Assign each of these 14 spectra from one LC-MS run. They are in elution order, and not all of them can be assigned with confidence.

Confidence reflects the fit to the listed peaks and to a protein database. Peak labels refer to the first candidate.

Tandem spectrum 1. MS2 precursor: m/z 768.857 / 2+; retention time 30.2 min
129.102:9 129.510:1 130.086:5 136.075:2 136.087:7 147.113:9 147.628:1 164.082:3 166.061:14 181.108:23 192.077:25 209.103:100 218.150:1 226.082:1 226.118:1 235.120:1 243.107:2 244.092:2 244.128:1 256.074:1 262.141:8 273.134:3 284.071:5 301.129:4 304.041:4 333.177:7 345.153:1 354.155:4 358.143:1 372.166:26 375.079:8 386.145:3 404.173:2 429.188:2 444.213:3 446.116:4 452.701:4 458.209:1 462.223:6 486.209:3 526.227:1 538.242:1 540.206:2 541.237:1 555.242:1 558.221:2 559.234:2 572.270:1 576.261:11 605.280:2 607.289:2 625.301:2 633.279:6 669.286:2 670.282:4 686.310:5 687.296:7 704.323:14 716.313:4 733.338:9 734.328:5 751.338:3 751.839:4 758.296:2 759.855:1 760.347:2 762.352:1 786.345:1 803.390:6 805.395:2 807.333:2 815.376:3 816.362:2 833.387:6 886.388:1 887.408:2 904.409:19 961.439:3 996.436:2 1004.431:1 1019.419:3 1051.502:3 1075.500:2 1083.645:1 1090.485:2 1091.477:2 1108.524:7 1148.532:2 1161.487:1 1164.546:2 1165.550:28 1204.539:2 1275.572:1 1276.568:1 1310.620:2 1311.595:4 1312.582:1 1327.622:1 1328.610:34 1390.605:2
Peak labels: 147.113 (y1 +K) | 262.141 (y2 +N(+0.98)) | 333.177 (y3 +A) | 462.223 (y4 +E) | 576.261 (y5 +N) | 704.323 (y6 +Q) | 803.390 (y7 +V) | 1051.502 (y9 +FT) | 1108.524 (y10 +G) | 1165.550 (y11 +G) | 1328.610 (y12 +Y) | 733.338 (y13^2+ +H) | 209.103 (b2 +AH) | 372.166 (b3 +Y) | 429.188 (b4 +G) | 486.209 (b5 +G) | 633.279 (b6 +F) | 734.328 (b7 +T) | 833.387 (b8 +V) | 1075.500 (b10 +QN) | 1204.539 (b11 +E) | 1275.572 (b12 +A) | 1390.605 (b13 +N(+0.98)) | 129.102 (y1-H2O) | 130.086 (y1-NH3) | 244.128 (y2-H2O) | 444.213 (y4-H2O) | 559.234 (y5-NH3) | 686.310 (y6-H2O) | 687.296 (y6-NH3) | 887.408 (y8-NH3) | 1148.532 (y11-NH3) | 1311.595 (y12-NH3) | 354.155 (b3-H2O) | 716.313 (b7-H2O) | 815.376 (b8-H2O) | 181.108 (a2) | 605.280 (a6) | 805.395 (a8) | 759.855 (precursor-H2O^2+) | 760.347 (precursor-NH3^2+) | 226.082 (internal NE-H2O) | 243.107 (internal QN) | 244.092 (internal NE) | 273.134 (internal HY-CO) | 301.129 (internal HY) | 136.075 (immonium Y) | 1276.568 (b12 M+1)
Interpretation: AHYGGFTVQNEAN(+0.98)K (99%)
Molecular formula: C67H97N19O23; Theoretical neutral mass: 1535.7005 Da; Explained intensity: 70%; Bonds covered: 13 of 13; From protein: Fibrinogen beta chain (FGB, P02675)

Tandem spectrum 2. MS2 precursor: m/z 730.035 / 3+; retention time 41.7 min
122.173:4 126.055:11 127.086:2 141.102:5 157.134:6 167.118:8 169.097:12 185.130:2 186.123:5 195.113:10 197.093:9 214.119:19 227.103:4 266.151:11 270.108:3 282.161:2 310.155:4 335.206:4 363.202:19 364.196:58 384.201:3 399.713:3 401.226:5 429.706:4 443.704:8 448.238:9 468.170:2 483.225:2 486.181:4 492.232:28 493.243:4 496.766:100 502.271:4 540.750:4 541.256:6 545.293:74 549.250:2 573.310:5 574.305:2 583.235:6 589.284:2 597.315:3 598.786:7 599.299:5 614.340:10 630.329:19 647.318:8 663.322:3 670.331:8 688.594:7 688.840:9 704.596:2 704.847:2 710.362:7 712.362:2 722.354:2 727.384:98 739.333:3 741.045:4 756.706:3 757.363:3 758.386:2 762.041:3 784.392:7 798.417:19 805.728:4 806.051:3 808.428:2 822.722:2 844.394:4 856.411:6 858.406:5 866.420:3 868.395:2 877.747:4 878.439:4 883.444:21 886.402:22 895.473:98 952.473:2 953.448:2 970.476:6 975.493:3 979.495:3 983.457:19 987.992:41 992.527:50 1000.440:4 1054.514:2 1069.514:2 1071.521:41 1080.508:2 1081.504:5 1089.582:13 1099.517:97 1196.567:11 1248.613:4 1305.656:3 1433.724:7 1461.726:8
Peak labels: 502.271 (y4) | 573.310 (y5 +A) | 630.329 (y6 +G) | 727.384 (y7 +P) | 364.196 (y7^2+) | 798.417 (y8 +A) | 399.713 (y8^2+) | 895.473 (y9 +P) | 448.238 (y9^2+) | 992.527 (y10 +P) | 496.766 (y10^2+) | 1089.582 (y11 +P) | 545.293 (y11^2+) | 1305.656 (y13 +SE) | 987.992 (y19^2+) | 214.119 (b2 +VN) | 614.340 (b5 +PFR) | 883.444 (b8 +PGD) | 970.476 (b9 +S) | 1099.517 (b10 +E) | 1196.567 (b11 +P) | 598.786 (b11^2+) | 647.318 (b12^2+ +P) | 710.362 (y7-NH3) | 878.439 (y9-NH3) | 975.493 (y10-NH3) | 197.093 (b2-NH3) | 597.315 (b5-NH3) | 866.420 (b8-NH3) | 952.473 (b9-H2O) | 953.448 (b9-NH3) | 1081.504 (b10-H2O) | 541.256 (b10-H2O^2+) | 722.354 (b14-H2O^2+) | 186.123 (a2) | 1071.521 (a10) | 141.102 (internal PA-CO) | 167.118 (internal PP-CO) | 169.097 (internal PA) | 195.113 (internal PP) | 227.103 (internal EP) | 266.151 (internal PPA) | 270.108 (internal PGD) | 363.202 (internal PPPA) | 486.181 (internal PGDSE) | 583.235 (internal PGDSEP) | 670.331 (internal PFRPGD)
Interpretation: VNPFRPGDSEPPPAPGAQRAQ (99%)
Molecular formula: C95H146N30O30; Theoretical neutral mass: 2187.0821 Da; Explained intensity: 78%; Bonds covered: 12 of 20; From protein: Zyxin (ZYX, Q15942); Cleavage: one end was not made by the enzyme

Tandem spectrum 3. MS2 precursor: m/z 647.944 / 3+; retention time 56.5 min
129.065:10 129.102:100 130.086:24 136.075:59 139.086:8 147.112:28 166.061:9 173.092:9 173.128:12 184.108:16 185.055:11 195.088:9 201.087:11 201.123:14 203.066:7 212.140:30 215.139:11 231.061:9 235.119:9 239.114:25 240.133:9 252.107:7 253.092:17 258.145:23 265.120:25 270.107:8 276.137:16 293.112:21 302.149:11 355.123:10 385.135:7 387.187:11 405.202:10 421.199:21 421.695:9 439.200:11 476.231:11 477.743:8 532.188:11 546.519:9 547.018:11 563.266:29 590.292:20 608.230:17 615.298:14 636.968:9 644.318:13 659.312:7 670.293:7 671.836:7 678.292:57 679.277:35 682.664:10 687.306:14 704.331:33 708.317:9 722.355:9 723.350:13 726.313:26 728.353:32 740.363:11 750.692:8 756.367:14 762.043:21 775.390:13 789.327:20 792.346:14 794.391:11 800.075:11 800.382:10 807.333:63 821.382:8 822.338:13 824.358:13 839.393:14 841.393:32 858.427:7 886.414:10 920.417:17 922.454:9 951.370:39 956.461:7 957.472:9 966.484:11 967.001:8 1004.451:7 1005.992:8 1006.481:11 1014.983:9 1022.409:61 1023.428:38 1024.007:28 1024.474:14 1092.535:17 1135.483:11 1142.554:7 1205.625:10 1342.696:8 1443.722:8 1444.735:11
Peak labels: 147.112 (y1 +K) | 405.202 (y3 +EE) | 476.231 (y4 +A) | 563.266 (y5 +S) | 678.292 (y6 +D) | 807.333 (y7 +E) | 920.417 (y8 +L) | 231.061 (b2 +DD) | 822.338 (b7) | 951.370 (b8 +E) | 1022.409 (b9 +A) | 1135.483 (b10 +L) | 129.102 (y1-H2O) | 130.086 (y1-NH3) | 258.145 (y2-H2O) | 387.187 (y3-H2O) | 789.327 (y7-H2O) | 203.066 (a2) | 608.230 (internal PHDEE)
Interpretation: DDLPHDEEALEDSAEEK (99%)
Molecular formula: C79H120N20O37; Theoretical neutral mass: 1940.8123 Da; Explained intensity: 33%; Bonds covered: 10 of 16; From protein: Caveolae-associated protein 2 (CAVIN2, O95810); Cleavage: one end was not made by the enzyme

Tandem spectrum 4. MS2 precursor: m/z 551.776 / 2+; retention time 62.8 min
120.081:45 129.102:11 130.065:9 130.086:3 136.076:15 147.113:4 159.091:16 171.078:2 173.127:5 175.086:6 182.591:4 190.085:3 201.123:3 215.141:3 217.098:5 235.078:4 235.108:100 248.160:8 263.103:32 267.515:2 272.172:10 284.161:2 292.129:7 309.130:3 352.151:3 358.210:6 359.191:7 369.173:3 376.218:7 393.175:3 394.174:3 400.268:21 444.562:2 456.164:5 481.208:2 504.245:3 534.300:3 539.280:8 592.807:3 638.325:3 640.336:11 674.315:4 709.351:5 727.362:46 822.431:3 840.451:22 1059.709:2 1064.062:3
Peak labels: 147.113 (y1 +K) | 248.160 (y2 +T) | 376.218 (y3 +Q) | 539.280 (y4 +Y) | 640.336 (y5 +T) | 727.362 (y6 +S) | 840.451 (y7 +L) | 263.103 (b2 +DF) | 129.102 (y1-H2O) | 130.086 (y1-NH3) | 358.210 (y3-H2O) | 359.191 (y3-NH3) | 709.351 (y6-H2O) | 822.431 (y7-H2O) | 235.108 (a2) | 173.127 (internal LS-CO) | 201.123 (internal LS) | 292.129 (internal YQ) | 352.151 (internal STY) | 393.175 (internal TYQ) | 120.081 (immonium F) | 136.076 (immonium Y)
Interpretation: DFLSTYQTK (99%)
Molecular formula: C50H75N11O17; Theoretical neutral mass: 1101.5342 Da; Explained intensity: 74%; Bonds covered: 7 of 8; From protein: Fibrinogen gamma chain (FGG, P02679); Cleavage: one end was not made by the enzyme

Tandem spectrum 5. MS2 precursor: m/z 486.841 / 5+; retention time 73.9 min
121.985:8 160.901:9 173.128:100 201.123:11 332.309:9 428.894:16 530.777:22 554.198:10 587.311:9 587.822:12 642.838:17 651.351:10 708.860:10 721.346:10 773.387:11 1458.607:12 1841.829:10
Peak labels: 530.777 (y8^2+) | 587.311 (y9^2+ +L) | 651.351 (y10^2+ +Q) | 708.860 (y11^2+ +D) | 773.387 (y12^2+ +E) | 201.123 (b2 +SI) | 642.838 (y10-NH3^2+) | 173.128 (a2)
Interpretation: SIEM(+15.99)HGTLEDQLSHLRQYEK (85%); SIEMH(+15.99)GTLEDQLSHLRQYEK (5%)
Positional isomers that this scan does not fully resolve.
Molecular formula: C103H164N30O36S; Theoretical neutral mass: 2429.1645 Da; Explained intensity: 67%; Bonds covered: 6 of 19; From protein: Alpha-actinin-1 (ACTN1, P12814); Cleavage: one end was not made by the enzyme

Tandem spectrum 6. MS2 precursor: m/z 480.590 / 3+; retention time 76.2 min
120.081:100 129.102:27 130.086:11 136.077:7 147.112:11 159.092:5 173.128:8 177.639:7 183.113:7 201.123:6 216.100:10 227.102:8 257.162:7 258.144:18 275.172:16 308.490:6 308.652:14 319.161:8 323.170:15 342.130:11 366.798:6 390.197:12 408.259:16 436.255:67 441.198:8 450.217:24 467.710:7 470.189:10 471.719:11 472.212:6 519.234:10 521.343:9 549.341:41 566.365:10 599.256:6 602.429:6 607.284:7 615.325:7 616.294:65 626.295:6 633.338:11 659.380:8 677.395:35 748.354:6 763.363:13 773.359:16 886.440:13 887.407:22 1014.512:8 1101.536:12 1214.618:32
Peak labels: 147.112 (y1 +K) | 275.172 (y2 +Q) | 390.197 (y3 +D) | 519.234 (y4 +E) | 616.294 (y5 +P) | 308.652 (y5^2+) | 763.363 (y6 +F) | 323.170 (b3 +PPQ) | 436.255 (b4 +I) | 549.341 (b5 +I) | 677.395 (b6 +Q) | 129.102 (y1-H2O) | 130.086 (y1-NH3) | 257.162 (y2-H2O) | 258.144 (y2-NH3) | 659.380 (b6-H2O) | 408.259 (a4) | 521.343 (a5) | 227.102 (internal PE) | 342.130 (internal PED) | 470.189 (internal PEDQ) | 120.081 (immonium F)
Interpretation: PPQIIQFPEDQK (99%)
Molecular formula: C66H102N16O20; Theoretical neutral mass: 1438.7456 Da; Explained intensity: 64%; Bonds covered: 9 of 11; From protein: Myosin light chain kinase, smooth muscle (MYLK, Q15746); Cleavage: one end was not made by the enzyme

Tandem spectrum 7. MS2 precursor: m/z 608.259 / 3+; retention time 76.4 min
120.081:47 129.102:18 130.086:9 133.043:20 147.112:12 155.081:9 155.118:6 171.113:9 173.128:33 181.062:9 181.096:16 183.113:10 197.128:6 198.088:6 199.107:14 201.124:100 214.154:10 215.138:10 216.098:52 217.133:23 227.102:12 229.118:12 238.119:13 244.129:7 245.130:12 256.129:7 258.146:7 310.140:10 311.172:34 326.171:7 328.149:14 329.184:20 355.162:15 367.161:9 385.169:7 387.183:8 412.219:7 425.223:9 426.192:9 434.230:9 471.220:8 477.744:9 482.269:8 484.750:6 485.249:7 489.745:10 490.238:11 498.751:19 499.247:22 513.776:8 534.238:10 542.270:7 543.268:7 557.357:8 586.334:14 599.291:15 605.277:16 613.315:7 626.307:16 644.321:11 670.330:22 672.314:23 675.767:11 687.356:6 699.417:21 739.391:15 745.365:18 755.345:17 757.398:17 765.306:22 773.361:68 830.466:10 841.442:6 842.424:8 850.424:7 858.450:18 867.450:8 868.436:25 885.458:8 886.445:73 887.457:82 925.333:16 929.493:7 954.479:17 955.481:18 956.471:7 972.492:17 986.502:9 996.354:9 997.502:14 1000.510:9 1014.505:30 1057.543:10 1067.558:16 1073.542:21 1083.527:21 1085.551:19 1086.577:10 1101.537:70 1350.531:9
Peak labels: 147.112 (y1 +K) | 534.238 (y4 +EEE) | 605.277 (y5 +A) | 765.306 (y6 +C(+57.02)) | 925.333 (y7 +C(+57.02)) | 1350.531 (y11) | 675.767 (y11^2+) | 229.118 (b2 +DL) | 326.171 (b3 +P) | 129.102 (y1-H2O) | 130.086 (y1-NH3) | 258.146 (y2-H2O) | 387.183 (y3-H2O) | 201.124 (a2) | 120.081 (immonium F) | 133.043 (immonium C(cam))
Interpretation: DLPFPEQAC(+57.02)C(+57.02)AEEEK (98%)
Molecular formula: C76H115N19O29S2; Theoretical neutral mass: 1821.7550 Da; Explained intensity: 19%; Bonds covered: 8 of 14; From protein: Extracellular matrix protein 1 (ECM1, Q16610); Cleavage: one end was not made by the enzyme

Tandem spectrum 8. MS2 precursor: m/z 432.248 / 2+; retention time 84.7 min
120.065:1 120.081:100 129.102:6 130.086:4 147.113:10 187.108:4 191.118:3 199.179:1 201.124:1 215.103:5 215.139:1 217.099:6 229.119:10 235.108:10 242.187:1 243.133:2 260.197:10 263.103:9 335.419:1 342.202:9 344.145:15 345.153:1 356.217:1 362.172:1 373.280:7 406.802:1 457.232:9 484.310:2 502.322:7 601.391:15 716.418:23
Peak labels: 147.113 (y1 +K) | 260.197 (y2 +L) | 373.280 (y3 +L) | 502.322 (y4 +E) | 601.391 (y5 +V) | 716.418 (y6 +D) | 263.103 (b2 +FD) | 362.172 (b3 +V) | 129.102 (y1-H2O) | 130.086 (y1-NH3) | 242.187 (y2-H2O) | 484.310 (y4-H2O) | 235.108 (a2) | 187.108 (internal DV-CO) | 201.124 (internal VE-CO) | 215.103 (internal DV) | 215.139 (internal EL-CO) | 229.119 (internal VE) | 243.133 (internal EL) | 342.202 (internal VEL) | 344.145 (internal DVE) | 356.217 (internal ELL) | 457.232 (internal DVEL) | 120.081 (immonium F)
Interpretation: FDVELLK (99%)
Molecular formula: C41H66N8O12; Theoretical neutral mass: 862.4800 Da; Explained intensity: 95%; Bonds covered: 6 of 6; Cleavage: one end was not made by the enzyme

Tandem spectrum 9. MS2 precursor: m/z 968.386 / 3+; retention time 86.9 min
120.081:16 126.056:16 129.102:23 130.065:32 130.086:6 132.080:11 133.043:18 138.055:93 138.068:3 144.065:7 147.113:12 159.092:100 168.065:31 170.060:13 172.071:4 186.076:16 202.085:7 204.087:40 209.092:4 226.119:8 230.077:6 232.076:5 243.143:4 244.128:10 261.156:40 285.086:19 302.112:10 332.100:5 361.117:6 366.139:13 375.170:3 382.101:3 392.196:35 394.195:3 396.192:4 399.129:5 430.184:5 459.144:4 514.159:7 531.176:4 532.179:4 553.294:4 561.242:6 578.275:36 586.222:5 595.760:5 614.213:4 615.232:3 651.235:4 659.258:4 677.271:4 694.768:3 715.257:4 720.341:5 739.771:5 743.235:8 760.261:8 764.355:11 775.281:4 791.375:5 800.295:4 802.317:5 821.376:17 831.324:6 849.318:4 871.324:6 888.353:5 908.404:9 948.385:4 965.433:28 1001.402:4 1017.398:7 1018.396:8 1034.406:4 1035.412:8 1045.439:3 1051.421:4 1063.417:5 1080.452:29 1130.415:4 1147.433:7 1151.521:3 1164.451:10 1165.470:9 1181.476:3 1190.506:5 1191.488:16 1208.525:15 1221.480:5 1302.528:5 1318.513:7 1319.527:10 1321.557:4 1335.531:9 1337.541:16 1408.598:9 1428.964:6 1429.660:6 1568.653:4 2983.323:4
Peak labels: 147.113 (y1 +K) | 261.156 (y2 +N) | 392.196 (y3 +M) | 578.275 (y4 +W) | 764.355 (y5 +W) | 821.376 (y6 +G) | 908.404 (y7 +S) | 965.433 (y8 +G) | 1080.452 (y9 +D) | 1208.525 (y10 +Q) | 1337.541 (y11 +E) | 1408.598 (y12 +A) | 1568.653 (y13 +C(+57.02)) | 302.112 (b2 +WD) | 531.176 (b4 +ND) | 760.261 (b6 +ND) | 888.353 (b7 +K) | 1035.412 (b8 +F) | 1164.451 (b9 +E) | 1221.480 (b10 +G) | 1335.531 (b11 +N) | 129.102 (y1-H2O) | 130.086 (y1-NH3) | 243.143 (y2-H2O) | 244.128 (y2-NH3) | 375.170 (y3-NH3) | 561.242 (y4-NH3) | 948.385 (y8-NH3) | 1063.417 (y9-NH3) | 1190.506 (y10-H2O) | 1191.488 (y10-NH3) | 595.760 (y10-H2O^2+) | 1319.527 (y11-H2O) | 399.129 (b3-NH3) | 514.159 (b4-NH3) | 743.235 (b6-NH3) | 871.324 (b7-NH3) | 1017.398 (b8-H2O) | 1018.396 (b8-NH3) | 1147.433 (b9-NH3) | 1318.513 (b11-NH3) | 659.258 (b11-H2O^2+) | 739.771 (b12-NH3^2+) | 775.281 (b13-NH3^2+) | 172.071 (internal GN) | 230.077 (internal DN) | 232.076 (internal C(+57.02)A) | 332.100 (internal GNC(+57.02)) | 361.117 (internal C(+57.02)AE) | 459.144 (internal DNDN) | 120.081 (immonium F) | 133.043 (immonium C(cam)) | 159.092 (immonium W)
Interpretation: WDNDNDKFEGNC(+57.02)AEQDGSGWWMNK (99%)
Molecular formula: C123H167N35O44S2; Theoretical neutral mass: 2902.1348 Da; Explained intensity: 59%; Bonds covered: 20 of 23; From protein: Fibrinogen gamma chain (FGG, P02679); Cleavage: one end was not made by the enzyme

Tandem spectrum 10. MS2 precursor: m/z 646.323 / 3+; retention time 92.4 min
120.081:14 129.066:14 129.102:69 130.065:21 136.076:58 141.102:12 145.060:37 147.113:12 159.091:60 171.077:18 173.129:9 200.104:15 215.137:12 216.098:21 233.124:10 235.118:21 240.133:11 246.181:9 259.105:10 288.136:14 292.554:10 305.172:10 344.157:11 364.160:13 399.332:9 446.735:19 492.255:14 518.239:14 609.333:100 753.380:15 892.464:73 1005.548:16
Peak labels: 246.181 (y2 +KV) | 609.333 (y5 +PHE) | 305.172 (y5^2+) | 892.464 (y7 +PW) | 446.735 (y7^2+) | 1005.548 (y8 +L) | 145.060 (b2 +SG) | 216.098 (b3 +A) | 344.157 (b4 +Q) | 753.380 (y12-NH3^2+) | 129.066 (internal GA) | 200.104 (internal AQ) | 235.118 (internal PH) | 288.136 (internal TW) | 364.160 (internal PHE) | 492.255 (internal PHEK) | 159.091 (immonium W)
Interpretation: SGAQATWTELPWPHEKV (90%)
Molecular formula: C89H129N23O26; Theoretical neutral mass: 1935.9479 Da; Explained intensity: 61%; Bonds covered: 7 of 16; From protein: Hemopexin (HPX, P02790); Cleavage: one end was not made by the enzyme

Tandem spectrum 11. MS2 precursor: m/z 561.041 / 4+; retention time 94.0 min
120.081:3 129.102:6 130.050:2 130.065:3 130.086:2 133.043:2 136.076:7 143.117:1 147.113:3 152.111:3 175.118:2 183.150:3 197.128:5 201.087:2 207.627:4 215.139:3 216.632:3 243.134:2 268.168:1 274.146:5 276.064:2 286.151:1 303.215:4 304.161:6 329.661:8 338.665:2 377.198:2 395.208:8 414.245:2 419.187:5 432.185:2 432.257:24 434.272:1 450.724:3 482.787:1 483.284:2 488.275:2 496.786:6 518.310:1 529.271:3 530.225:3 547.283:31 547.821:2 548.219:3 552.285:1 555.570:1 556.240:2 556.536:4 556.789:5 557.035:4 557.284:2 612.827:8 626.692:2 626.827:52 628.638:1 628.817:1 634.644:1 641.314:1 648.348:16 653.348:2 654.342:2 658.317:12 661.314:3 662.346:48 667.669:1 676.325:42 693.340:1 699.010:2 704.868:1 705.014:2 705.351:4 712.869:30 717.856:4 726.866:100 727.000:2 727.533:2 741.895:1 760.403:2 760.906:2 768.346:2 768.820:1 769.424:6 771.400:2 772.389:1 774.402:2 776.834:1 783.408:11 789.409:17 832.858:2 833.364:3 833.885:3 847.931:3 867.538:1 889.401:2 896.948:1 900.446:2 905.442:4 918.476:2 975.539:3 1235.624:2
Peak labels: 147.113 (y1 +K) | 197.128 (y3^2+ +FV) | 726.866 (y13^2+) | 783.408 (y14^2+ +I) | 847.931 (y15^2+ +E) | 547.283 (b5) | 676.325 (b6 +E) | 789.409 (b7 +I) | 129.102 (y1-H2O) | 130.086 (y1-NH3) | 905.442 (y8-NH3) | 717.856 (y13-H2O^2+) | 774.402 (y14-H2O^2+) | 529.271 (b5-H2O) | 658.317 (b6-H2O) | 771.400 (b7-H2O) | 556.536 (precursor-H2O^4+) | 556.789 (precursor-NH3^4+) | 215.139 (internal TL) | 243.134 (internal LE) | 120.081 (immonium F) | 557.035 (precursor-NH3^4+ M+1) | 557.284 (precursor-NH3^4+ M+2)
Interpretation: (+57.02)-FGATLEIVTDKSQEGSQFVK (30%)

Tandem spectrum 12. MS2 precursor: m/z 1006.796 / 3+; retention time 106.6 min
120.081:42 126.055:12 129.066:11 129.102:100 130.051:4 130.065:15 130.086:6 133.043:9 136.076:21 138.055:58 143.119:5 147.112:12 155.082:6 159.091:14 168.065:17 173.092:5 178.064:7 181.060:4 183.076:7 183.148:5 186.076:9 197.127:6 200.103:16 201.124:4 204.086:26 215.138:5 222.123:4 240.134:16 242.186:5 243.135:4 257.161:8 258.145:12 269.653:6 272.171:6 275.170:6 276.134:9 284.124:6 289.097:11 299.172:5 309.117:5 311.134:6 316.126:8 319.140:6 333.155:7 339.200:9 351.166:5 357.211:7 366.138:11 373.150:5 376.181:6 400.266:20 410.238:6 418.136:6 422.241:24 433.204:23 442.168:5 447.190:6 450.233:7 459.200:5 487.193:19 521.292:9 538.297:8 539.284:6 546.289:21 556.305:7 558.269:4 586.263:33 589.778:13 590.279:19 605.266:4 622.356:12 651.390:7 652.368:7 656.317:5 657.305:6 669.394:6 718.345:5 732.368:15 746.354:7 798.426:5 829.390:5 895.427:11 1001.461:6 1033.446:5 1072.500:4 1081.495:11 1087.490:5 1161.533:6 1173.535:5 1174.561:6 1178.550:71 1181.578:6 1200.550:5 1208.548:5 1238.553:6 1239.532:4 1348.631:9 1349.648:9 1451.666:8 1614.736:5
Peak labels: 147.112 (y1 +K) | 376.181 (y3 +ND) | 433.204 (y4 +G) | 546.289 (y5 +L) | 732.368 (y6 +W) | 895.427 (y7 +Y) | 1081.495 (y9 +GE) | 1178.550 (y10 +P) | 589.778 (y10^2+) | 1451.666 (y13 +CGL) | 1614.736 (y14 +Y) | 1208.548 (y22^2+) | 333.155 (b3 +QGF) | 129.102 (y1-H2O) | 130.086 (y1-NH3) | 1161.533 (y10-NH3) | 316.126 (b3-NH3) | 373.150 (b4-NH3) | 487.193 (b5-NH3) | 586.263 (b6-NH3) | 656.317 (b7-H2O) | 657.305 (b7-NH3) | 1087.490 (b11-H2O) | 284.124 (internal PGE) | 319.140 (internal FGN) | 447.190 (internal PGEY) | 746.354 (internal PGEYWL) | 120.081 (immonium F) | 136.076 (immonium Y) | 159.091 (immonium W) | 590.279 (y10^2+ M+1)
Interpretation: QGFGNVATNTDGKNYCGLPGEYWLGNDK (90%)
Molecular formula: C132H192N36O44S; Theoretical neutral mass: 3017.3614 Da; Explained intensity: 47%; Bonds covered: 12 of 27; From protein: Fibrinogen beta chain (FGB, P02675)

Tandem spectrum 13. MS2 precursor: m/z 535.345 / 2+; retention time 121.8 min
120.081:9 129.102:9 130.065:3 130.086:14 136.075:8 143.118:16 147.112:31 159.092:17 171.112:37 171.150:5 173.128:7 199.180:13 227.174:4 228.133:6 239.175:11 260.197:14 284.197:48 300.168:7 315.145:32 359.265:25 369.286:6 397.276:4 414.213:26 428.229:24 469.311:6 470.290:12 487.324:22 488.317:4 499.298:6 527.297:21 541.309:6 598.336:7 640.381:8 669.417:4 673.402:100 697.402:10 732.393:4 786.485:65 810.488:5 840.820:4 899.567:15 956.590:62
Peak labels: 147.112 (y1 +K) | 260.197 (y2 +I) | 359.265 (y3 +V) | 487.324 (y4 +Q) | 673.402 (y5 +W) | 786.485 (y6 +L) | 899.567 (y7 +L) | 956.590 (y8 +G) | 171.112 (b2 +LG) | 284.197 (b3 +L) | 397.276 (b4 +L) | 810.488 (b7 +WQV) | 129.102 (y1-H2O) | 130.086 (y1-NH3) | 469.311 (y4-H2O) | 143.118 (a2) | 369.286 (a4) | 199.180 (internal LL-CO) | 227.174 (internal LL) | 228.133 (internal QV) | 300.168 (internal LW) | 315.145 (internal WQ) | 414.213 (internal WQV) | 428.229 (internal LWQ) | 527.297 (internal LWQV) | 541.309 (internal LLWQ) | 159.092 (immonium W)
Interpretation: LGLLWQVIK (99%)
Molecular formula: C53H88N12O11; Theoretical neutral mass: 1068.6696 Da; Explained intensity: 86%; Bonds covered: 8 of 8; From protein: Plastin-2 (LCP1, P13796); Cleavage: one end was not made by the enzyme

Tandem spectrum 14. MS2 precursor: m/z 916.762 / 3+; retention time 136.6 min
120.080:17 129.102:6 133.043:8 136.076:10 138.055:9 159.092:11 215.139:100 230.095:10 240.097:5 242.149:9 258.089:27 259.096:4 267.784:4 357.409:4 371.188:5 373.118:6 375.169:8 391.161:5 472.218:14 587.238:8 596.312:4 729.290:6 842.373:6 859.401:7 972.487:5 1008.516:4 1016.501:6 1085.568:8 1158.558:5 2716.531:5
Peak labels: 215.139 (y2 +PV) | 375.169 (y3 +C(+57.02)) | 472.218 (y4 +P) | 587.238 (y5 +D) | 242.149 (b2 +LQ) | 371.188 (b3 +E) | 859.401 (b7) | 972.487 (b8 +L) | 1085.568 (b9 +L) | 842.373 (b7-NH3) | 230.095 (internal PC(+57.02)-CO) | 258.089 (internal PC(+57.02)) | 373.118 (internal DPC(+57.02)) | 391.161 (internal FQD) | 120.080 (immonium F) | 133.043 (immonium C(cam)) | 159.092 (immonium W)
Interpretation: LQETSNWLLSQQQADGSFQDPC(+57.02)PV (90%)
Molecular formula: C118H178N32O42S; Theoretical neutral mass: 2747.2497 Da; Explained intensity: 78%; Bonds covered: 9 of 23; From protein: Complement C4-A (C4A, P0C0L4); Cleavage: one end was not made by the enzyme

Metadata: Sampled organism(s): Homo sapiens. Sample details: material: L-PRF conditioned medium; extract: conditioned medium, 3 kDa ultrafiltration. Proteolysis: trypsin. Mass spectrometer: LTQ Orbitrap Elite. Fragmentation method: HCD.